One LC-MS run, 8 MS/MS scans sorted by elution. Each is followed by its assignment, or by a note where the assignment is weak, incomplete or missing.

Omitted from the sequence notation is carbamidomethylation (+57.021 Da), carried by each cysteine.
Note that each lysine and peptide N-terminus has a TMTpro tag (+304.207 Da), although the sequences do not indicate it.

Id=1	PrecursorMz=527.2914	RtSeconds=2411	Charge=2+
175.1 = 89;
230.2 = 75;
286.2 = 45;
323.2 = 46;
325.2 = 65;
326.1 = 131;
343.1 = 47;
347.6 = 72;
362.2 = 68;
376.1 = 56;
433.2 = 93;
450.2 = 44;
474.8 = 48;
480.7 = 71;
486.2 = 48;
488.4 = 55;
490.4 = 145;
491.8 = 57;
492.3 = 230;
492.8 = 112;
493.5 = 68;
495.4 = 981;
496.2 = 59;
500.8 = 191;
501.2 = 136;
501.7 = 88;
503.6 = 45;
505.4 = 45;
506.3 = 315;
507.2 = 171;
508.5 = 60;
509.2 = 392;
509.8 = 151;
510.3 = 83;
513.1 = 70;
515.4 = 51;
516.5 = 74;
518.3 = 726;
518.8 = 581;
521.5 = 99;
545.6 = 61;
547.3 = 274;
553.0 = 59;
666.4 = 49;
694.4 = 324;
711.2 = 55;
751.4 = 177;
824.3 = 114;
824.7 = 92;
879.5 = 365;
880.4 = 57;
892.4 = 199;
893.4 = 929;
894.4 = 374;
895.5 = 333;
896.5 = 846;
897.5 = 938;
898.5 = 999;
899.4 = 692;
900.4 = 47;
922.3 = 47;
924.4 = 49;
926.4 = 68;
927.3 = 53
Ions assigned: 175.1 -> y1, 286.2 -> y2-17, 343.1 -> y3-17, 362.2 -> b1, 433.2 -> b2, 507.2 -> y4, 518.3 -> precursor-18^2+, 547.3 -> b3, 666.4 -> a4, 694.4 -> b4, 751.4 -> b5, 879.5 -> b6, 880.4 -> b6 13C
Peptide: GANFGQR [almost certain]
Source protein: Integral membrane protein (KY5_3272, A0A291Q916)
Precursor neutral mass: 1052.568 Da
Order not shown by the fragments: none

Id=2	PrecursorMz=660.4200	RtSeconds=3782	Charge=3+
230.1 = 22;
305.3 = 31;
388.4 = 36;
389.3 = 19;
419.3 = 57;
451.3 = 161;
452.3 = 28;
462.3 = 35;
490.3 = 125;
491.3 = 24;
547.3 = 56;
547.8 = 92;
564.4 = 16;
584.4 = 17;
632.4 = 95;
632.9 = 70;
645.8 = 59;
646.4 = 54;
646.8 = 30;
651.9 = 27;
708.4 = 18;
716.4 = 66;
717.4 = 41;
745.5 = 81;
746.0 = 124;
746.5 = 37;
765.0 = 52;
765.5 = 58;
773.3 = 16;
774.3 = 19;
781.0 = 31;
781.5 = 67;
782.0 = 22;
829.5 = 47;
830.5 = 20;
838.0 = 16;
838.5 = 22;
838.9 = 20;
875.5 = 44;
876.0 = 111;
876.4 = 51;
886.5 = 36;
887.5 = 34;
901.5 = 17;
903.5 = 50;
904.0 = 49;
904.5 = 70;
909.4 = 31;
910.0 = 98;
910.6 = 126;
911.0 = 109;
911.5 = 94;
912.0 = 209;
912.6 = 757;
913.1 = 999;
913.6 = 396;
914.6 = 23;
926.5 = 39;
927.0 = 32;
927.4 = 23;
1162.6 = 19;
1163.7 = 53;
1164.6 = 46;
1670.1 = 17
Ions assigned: 419.3 -> b1, 451.3 -> y1, 452.3 -> y1 13C, 462.3 -> a2, 490.3 -> b2, 491.3 -> b2 13C, 547.8 -> y4^2+, 564.4 -> y2, 632.4 -> y6^2+, 716.4 -> b4, 717.4 -> b4 13C, 745.5 -> y8^2+, 765.0 -> b9^2+, 773.3 -> b5, 781.0 -> y9^2+, 886.5 -> b6
Peptide: NAPEGLKPLK [highly likely]
Source protein: Putative protease (KY5_3968c, A0A291QBV5)
Precursor neutral mass: 1978.238 Da
Order not shown by the fragments: P3-E4, K7-P8

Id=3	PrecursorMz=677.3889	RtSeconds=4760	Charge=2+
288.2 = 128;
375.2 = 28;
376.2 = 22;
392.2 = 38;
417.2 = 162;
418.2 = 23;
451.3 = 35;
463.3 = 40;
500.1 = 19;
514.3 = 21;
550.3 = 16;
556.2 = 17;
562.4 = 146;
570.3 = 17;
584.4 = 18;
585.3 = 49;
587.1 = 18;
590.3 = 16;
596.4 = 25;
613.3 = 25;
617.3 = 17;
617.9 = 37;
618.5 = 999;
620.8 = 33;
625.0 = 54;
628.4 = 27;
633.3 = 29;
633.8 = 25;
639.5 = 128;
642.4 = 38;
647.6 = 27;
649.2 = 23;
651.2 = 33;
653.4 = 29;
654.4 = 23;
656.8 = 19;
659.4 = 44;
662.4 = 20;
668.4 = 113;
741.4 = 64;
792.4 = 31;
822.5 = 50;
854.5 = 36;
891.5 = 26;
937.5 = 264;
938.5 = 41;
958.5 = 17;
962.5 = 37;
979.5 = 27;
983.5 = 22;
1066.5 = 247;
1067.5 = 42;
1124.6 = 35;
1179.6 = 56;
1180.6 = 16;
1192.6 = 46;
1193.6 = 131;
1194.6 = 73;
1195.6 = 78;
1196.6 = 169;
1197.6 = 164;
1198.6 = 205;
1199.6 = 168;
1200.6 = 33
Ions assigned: 288.2 -> y2, 392.2 -> b1, 417.2 -> y3, 418.2 -> y3 13C, 463.3 -> b2, 514.3 -> y4-18, 562.4 -> b3, 668.4 -> precursor-18^2+, 792.4 -> y6, 822.5 -> b5, 891.5 -> y7, 937.5 -> b6, 938.5 -> b6 13C, 962.5 -> y8, 1066.5 -> b7, 1067.5 -> b7 13C, 1179.6 -> b8, 1180.6 -> b8 13C
Peptide: SAVIFDELR [almost certain]
Source protein: Transcriptional regulator, MarR family (KY5_3610, A0A291QAQ1)
Precursor neutral mass: 1352.763 Da
Order not shown by the fragments: I4-F5

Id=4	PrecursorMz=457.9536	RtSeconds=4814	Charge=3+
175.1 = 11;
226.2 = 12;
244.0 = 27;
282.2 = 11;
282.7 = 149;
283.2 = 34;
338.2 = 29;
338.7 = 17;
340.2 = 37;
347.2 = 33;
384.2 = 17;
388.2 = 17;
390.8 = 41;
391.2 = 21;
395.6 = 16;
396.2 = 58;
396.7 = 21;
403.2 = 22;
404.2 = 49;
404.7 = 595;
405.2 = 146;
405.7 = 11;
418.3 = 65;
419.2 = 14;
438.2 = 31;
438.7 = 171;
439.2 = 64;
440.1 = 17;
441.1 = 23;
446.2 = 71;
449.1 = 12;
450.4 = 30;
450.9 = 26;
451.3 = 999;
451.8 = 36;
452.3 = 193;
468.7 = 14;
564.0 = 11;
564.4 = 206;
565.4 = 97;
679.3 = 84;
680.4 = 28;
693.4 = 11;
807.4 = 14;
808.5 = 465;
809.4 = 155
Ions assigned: 282.7 -> y2^2+, 338.2 -> b4-18^2+, 340.2 -> y3^2+, 347.2 -> b4^2+, 404.7 -> b5^2+, 451.3 -> y1, 564.4 -> y2, 565.4 -> y2 13C, 679.3 -> y3, 680.4 -> y3 13C, 693.4 -> b4, 808.5 -> b5, 809.4 -> b5 13C
Peptide: FALGDLK [more likely than not] or FLAGDLK [less likely]
The peaks leave doubt about the order of one residue pair.
Precursor neutral mass: 1370.839 Da

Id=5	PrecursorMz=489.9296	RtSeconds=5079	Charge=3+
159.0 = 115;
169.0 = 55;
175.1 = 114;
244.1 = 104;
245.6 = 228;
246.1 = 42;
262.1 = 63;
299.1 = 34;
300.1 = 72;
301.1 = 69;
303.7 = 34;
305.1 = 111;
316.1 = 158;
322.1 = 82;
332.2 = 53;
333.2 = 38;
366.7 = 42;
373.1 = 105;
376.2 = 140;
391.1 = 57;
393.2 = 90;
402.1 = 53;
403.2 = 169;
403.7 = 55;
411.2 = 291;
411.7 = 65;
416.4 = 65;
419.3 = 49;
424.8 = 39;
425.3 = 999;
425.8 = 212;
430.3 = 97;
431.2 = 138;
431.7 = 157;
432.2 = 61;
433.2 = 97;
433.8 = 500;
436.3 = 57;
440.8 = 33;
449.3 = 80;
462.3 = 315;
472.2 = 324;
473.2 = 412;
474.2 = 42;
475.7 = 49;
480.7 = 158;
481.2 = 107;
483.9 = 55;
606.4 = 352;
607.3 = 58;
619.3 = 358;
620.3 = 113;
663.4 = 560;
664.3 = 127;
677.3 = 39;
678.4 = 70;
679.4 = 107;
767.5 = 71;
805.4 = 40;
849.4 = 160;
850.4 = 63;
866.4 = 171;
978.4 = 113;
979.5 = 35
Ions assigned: 159.0 -> Imm-W, 175.1 -> y1, 245.6 -> y4^2+, 305.1 -> y2-17, 322.1 -> y2, 376.2 -> y3-17, 393.2 -> y3, 403.2 -> y6^2+, 416.4 -> b5-18^2+, 425.3 -> b5^2+, 431.7 -> y7^2+, 436.3 -> b1, 472.2 -> y4-18, 473.2 -> y4-17, 474.2 -> y4-17 13C, 606.4 -> b3, 607.3 -> b3 13C, 619.3 -> y5, 620.3 -> y5 13C, 663.4 -> b4, 664.3 -> b4 13C, 805.4 -> y6, 849.4 -> b5, 850.4 -> b5 13C, 978.4 -> b6, 979.5 -> b6 13C
Peptide: MGLGWEPAFR [almost certain]
Precursor neutral mass: 1466.767 Da
Order not shown by the fragments: G2-L3

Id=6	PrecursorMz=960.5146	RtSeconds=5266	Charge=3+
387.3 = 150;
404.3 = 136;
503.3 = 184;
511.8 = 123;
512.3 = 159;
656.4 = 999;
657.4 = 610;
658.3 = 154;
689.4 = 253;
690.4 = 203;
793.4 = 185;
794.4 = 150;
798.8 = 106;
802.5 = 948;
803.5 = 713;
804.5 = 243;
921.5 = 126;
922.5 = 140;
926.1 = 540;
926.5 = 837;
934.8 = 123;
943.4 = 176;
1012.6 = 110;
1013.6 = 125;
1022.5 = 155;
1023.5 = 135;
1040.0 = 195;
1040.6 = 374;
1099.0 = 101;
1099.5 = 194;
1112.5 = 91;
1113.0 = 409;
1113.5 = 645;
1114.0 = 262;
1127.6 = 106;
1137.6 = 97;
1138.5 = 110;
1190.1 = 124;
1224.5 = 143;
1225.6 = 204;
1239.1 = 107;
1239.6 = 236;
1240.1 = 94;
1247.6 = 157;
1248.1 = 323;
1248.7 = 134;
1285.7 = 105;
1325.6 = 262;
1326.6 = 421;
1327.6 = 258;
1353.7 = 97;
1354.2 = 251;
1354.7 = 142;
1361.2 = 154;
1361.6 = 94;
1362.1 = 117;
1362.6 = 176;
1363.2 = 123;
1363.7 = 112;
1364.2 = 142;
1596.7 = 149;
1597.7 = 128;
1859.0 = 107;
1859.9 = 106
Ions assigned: 387.3 -> y3, 404.3 -> b1, 503.3 -> b2, 511.8 -> y10^2+, 656.4 -> y6, 689.4 -> b3, 793.4 -> y7, 798.8 -> y17^2+, 802.5 -> b4, 921.5 -> y9, 934.8 -> y20^2+, 1012.6 -> b6, 1022.5 -> y10, 1040.0 -> y22^2+, 1113.0 -> b20^2+, 1137.6 -> y11, 1190.1 -> b22^2+, 1224.5 -> y12, 1247.6 -> b23^2+, 1325.6 -> y13, 1353.7 -> b25^2+
Peptide: VVWLPLNSAGGGVTSDTGAHPGDLVR [almost certain]
Source protein: NADH-quinone oxidoreductase (KY5_4713, A0A291QDF5)
Precursor neutral mass: 2878.522 Da
Order not shown by the fragments: P5-L6, N7-A9, G10-V13, G18-A19, P21-G22, L24-V25

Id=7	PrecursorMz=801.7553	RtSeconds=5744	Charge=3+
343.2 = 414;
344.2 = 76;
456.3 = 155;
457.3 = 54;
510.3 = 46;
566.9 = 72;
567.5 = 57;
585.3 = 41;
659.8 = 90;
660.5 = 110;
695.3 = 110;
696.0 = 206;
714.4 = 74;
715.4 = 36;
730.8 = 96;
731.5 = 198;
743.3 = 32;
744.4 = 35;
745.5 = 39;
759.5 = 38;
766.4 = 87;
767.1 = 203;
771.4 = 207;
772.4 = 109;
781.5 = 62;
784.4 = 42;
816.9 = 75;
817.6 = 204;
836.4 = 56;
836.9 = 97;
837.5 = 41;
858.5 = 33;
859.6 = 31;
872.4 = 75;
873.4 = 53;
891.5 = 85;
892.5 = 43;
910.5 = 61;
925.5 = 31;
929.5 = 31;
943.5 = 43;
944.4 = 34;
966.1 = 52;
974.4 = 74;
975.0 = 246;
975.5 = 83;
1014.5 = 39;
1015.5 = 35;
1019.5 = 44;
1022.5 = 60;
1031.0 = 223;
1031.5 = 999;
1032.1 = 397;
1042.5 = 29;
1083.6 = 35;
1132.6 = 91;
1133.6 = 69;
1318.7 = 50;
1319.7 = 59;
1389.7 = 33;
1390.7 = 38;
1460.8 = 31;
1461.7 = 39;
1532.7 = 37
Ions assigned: 343.2 -> y3, 456.3 -> y4, 457.3 -> y4 13C, 585.3 -> y5, 659.8 -> b10^2+, 695.3 -> b11^2+, 714.4 -> y6, 715.4 -> y6 13C, 730.8 -> b12^2+, 766.4 -> b13^2+, 771.4 -> y7, 772.4 -> y7 13C, 816.9 -> b14^2+, 836.4 -> b15-18^2+, 872.4 -> y8, 891.5 -> b6, 892.5 -> b6 13C, 925.5 -> y9-18, 943.5 -> y9, 975.0 -> b17^2+, 1014.5 -> y10, 1019.5 -> b8, 1031.5 -> b18^2+, 1132.6 -> b9, 1133.6 -> b9 13C, 1318.7 -> b10, 1389.7 -> b11, 1460.8 -> b12
Peptide: EGAETVGALWAAATGEEIPAR [almost certain]
Source protein: DUF5107 domain-containing protein (KY5_6833, A0A291QJF6)
Precursor neutral mass: 2402.244 Da
Order not shown by the fragments: E1-V6, G7-A8, P19-R21

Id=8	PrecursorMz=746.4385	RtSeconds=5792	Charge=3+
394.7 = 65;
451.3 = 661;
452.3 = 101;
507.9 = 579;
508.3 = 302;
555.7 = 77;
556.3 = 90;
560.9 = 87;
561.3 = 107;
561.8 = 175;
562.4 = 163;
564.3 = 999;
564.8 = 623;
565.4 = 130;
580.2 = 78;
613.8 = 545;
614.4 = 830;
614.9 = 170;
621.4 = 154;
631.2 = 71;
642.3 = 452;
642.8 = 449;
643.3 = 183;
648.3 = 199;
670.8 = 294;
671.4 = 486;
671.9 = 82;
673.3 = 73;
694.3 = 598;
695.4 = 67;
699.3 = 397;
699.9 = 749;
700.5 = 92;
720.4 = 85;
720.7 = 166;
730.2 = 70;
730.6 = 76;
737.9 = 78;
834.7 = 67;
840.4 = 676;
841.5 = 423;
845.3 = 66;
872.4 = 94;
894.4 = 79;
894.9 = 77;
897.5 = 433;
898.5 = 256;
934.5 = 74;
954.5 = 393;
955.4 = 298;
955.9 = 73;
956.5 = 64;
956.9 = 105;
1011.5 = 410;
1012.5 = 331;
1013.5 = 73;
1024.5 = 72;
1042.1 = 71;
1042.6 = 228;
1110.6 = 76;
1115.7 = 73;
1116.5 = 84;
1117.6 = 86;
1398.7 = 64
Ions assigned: 394.7 -> b5^2+, 451.3 -> y1, 452.3 -> y1 13C, 556.3 -> y8^2+, 562.4 -> y2-18, 564.3 -> b8^2+, 580.2 -> y2, 614.4 -> b9^2+, 642.3 -> b10^2+, 670.8 -> b11^2+, 699.9 -> b12^2+, 840.4 -> y4, 841.5 -> y4 13C, 897.5 -> y5, 898.5 -> y5 13C, 954.5 -> y6, 955.4 -> y6 13C, 1011.5 -> y7, 1012.5 -> y7 13C, 1110.6 -> y8
Peptide: SPEAVLLIVGGGPYEK [highly likely]
Source protein: phosphatidyl-myo-inositol dimannoside synthase (KY5_2117c, A0A291Q6L5)
Precursor neutral mass: 2236.294 Da
Order not shown by the fragments: S1-V5, P13-Y14

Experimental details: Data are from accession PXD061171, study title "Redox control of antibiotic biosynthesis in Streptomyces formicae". This sample is of Streptomyces formicae origin. Sample details: material: whole-cell biomass; medium: SFM agar; time: 5 days growth. The protease here was trypsin. The fragmentation method was CID, and the measurements were made on Orbitrap Eclipse. MS2 resolution: low (0.5 m/z tolerance).